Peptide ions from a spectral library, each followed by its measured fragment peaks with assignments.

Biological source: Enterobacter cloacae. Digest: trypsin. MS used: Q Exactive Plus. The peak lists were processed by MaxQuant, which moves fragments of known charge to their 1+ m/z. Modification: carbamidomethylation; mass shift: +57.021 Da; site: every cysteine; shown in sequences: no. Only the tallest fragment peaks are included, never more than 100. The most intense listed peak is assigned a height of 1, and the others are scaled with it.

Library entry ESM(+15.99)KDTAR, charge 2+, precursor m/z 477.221
70.066[0.042]
70.511[0.054]
84.081[0.070] "immonium K-NH3"
86.097[0.033]
91.058[0.024]
94.457[0.012]
97.876[0.011]
101.107[0.012] "immonium K"
102.055[0.030] "a1"
110.072[0.032]
115.222[0.020]
120.081[0.013]
129.103[0.181]
137.050[0.011]
143.440[0.011]
150.055[0.013]
158.093[0.039] "y1-NH3"
163.459[0.012]
171.077[0.058]
175.120[0.160] "y1"
189.087[0.042] "a2"
197.129[0.032]
212.139[0.041]
214.055[0.035]
246.157[0.014] "y2"
247.008[0.011]
295.669[0.050] "y5++"
321.483[0.012]
328.096[0.027]
346.112[0.013] "b3-H2O"
347.205[0.143] "y3"
360.915[0.034]
361.184[0.028]
363.018[0.040]
364.882[0.013]
380.700[0.079]
404.198[0.015]
413.255[0.031]
420.158[0.018]
427.214[0.104]
453.710[0.013]
454.687[0.017]
459.211[0.028]
462.231[0.277] "y4"
525.229[0.018]
590.327[0.170] "y5"
673.364[0.098] "y6-CH4SO"
705.299[0.071]
737.365[0.056] "y6"
783.402[0.055]
824.393[0.092] "y7"
854.413[0.073]
871.429[1.000]
889.438[0.334]
935.429[0.398]
953.435[0.217] "precursor"
953.599[0.107]
Conf.: confident

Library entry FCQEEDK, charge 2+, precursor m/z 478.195
70.066[0.022]
70.709[0.011]
72.082[0.024]
74.061[0.013]
84.045[0.027] "immonium E-H2O"
84.082[0.068] "immonium K-NH3"
86.097[0.040]
101.072[0.037] "immonium Q"
102.056[0.038] "immonium E"
103.055[0.015]
110.072[0.053]
120.081[1.000] "immonium F"
129.103[0.108] "y1-H2O"
130.087[0.043] "y1-NH3"
133.043[0.040] "immonium C(cam)"
147.113[0.090] "y1"
165.103[0.313]
173.093[0.013]
175.120[0.027]
191.118[0.042]
226.119[0.015]
231.114[0.035]
232.140[0.013]
240.098[0.010] "internal QE-H2O"
241.082[0.017]
244.129[0.016] "y2-H2O"
249.124[0.020]
258.108[0.016] "internal QE"
262.140[0.126] "y2"
280.112[0.042] "a2"
289.095[0.032] "internal CQ"
291.080[0.041]
308.107[0.113] "b2"
328.185[0.011]
360.914[0.013]
369.141[0.017]
369.199[0.016]
370.122[0.018]
373.172[0.042] "y3-H2O"
387.144[0.018]
391.183[0.034] "y3"
418.138[0.035] "internal CQE"
455.723[0.014]
470.249[0.015]
484.167[0.022]
502.210[0.027] "y4-H2O"
520.226[0.072] "y4"
547.182[0.015] "internal CQEE"
613.243[0.013]
630.272[0.070] "y5-H2O"
631.258[0.175] "y5-NH3"
648.284[0.143] "y5"
662.213[0.014]
682.266[0.010]
770.384[0.010]
791.278[0.021]
791.297[0.030]
808.315[0.329] "y6"
810.309[0.016]
Conf.: confident

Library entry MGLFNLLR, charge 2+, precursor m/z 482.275
70.066[0.040]
70.604[0.012]
72.082[0.024]
74.061[0.026]
84.082[0.015]
86.097[0.642] "immonium L/I"
87.056[0.031] "immonium N"
104.053[0.767] "immonium M"
106.049[0.011]
116.053[0.013]
120.081[0.131] "immonium F"
131.118[0.026]
143.118[0.045] "internal GL-CO"
144.048[0.022]
158.093[0.019] "y1-NH3"
161.075[0.068] "a2"
169.134[0.013]
171.113[0.018] "internal GL"
175.119[0.191] "y1"
189.070[0.372] "b2"
197.129[0.017]
226.157[0.014]
228.135[0.014] "internal NL"
233.165[0.061] "internal LF-CO"
240.171[0.038]
257.133[0.014]
261.161[0.016] "internal LF"
262.119[0.044] "internal FN"
271.177[0.027] "y2-NH3"
274.160[0.013] "a3"
288.203[0.083] "y2"
302.153[0.154] "b3"
371.177[0.011]
375.203[0.045] "internal LFN"
384.262[0.013] "y3-NH3"
401.288[0.081] "y3"
421.229[0.013]
498.304[0.033] "y4-NH3"
515.331[0.382] "y4"
645.374[0.033] "y5-NH3"
662.400[0.838] "y5"
775.484[0.231] "y6"
815.479[0.021] "y7-NH3"
832.505[1.000] "y7"
842.486[0.028]
946.521[0.025]
Conf.: confident

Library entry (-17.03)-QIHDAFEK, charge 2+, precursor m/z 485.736
70.066[0.167]
72.082[1.000]
74.061[0.108]
84.045[0.167] "a1"
84.082[0.377] "immonium K-NH3"
86.097[0.972] "immonium L/I"
87.056[0.061]
88.040[0.057] "immonium D"
101.071[0.079] "immonium Q"
102.056[0.166] "immonium E"
104.053[0.033]
110.072[0.445] "immonium H"
112.087[0.024]
115.087[0.070]
120.081[0.256] "immonium F"
127.087[0.092]
129.066[0.042]
129.103[0.387] "y1-H2O"
130.087[0.227] "y1-NH3"
136.076[0.271]
141.066[0.039]
143.082[0.087]
143.118[0.066]
147.113[0.310] "y1"
155.082[0.038]
157.134[0.033]
158.093[0.035]
169.097[0.037]
171.113[0.033]
171.150[0.047]
173.092[0.043]
173.129[0.025]
175.119[0.221]
185.165[0.088]
187.108[0.087]
187.144[0.025]
197.129[0.155] "a2"
198.128[0.025]
199.145[0.024]
201.087[0.089]
201.124[0.035]
204.135[0.027]
213.160[0.067]
215.103[0.148]
215.137[0.025]
240.134[0.043]
242.150[0.152]
244.130[0.036]
249.123[0.035]
253.094[0.055]
258.145[0.086] "y2-H2O"
272.172[0.025]
276.156[0.067] "y2"
277.115[0.028]
288.203[0.031]
314.171[0.135]
334.190[0.070] "a3"
355.235[0.027]
362.182[0.149] "b3"
385.257[0.031]
388.234[0.054]
423.225[0.034] "y3"
445.289[0.051]
472.249[0.100]
476.728[0.029] "precursor-H2O++"
477.210[0.231] "b4"
494.264[0.064] "y4"
499.263[0.027]
517.276[0.158]
541.348[0.045]
543.290[0.049]
548.247[0.295] "b5"
551.296[0.027]
560.316[0.130]
585.336[0.118]
600.242[0.049]
609.289[0.162] "y5"
616.343[0.298]
622.290[0.031]
635.303[0.054]
642.360[0.048]
650.370[0.039]
656.373[0.092]
659.385[0.111]
667.321[0.061] "a6"
695.314[0.097] "b6"
709.318[0.097]
715.445[0.055]
726.339[0.026]
729.426[0.256]
741.426[0.035]
746.347[0.292] "y6"
758.458[0.042]
769.458[0.043]
824.357[0.041] "b7"
828.495[0.043]
830.474[0.057]
856.458[0.027]
873.478[0.040]
970.462[0.441] "precursor"
Conf.: confident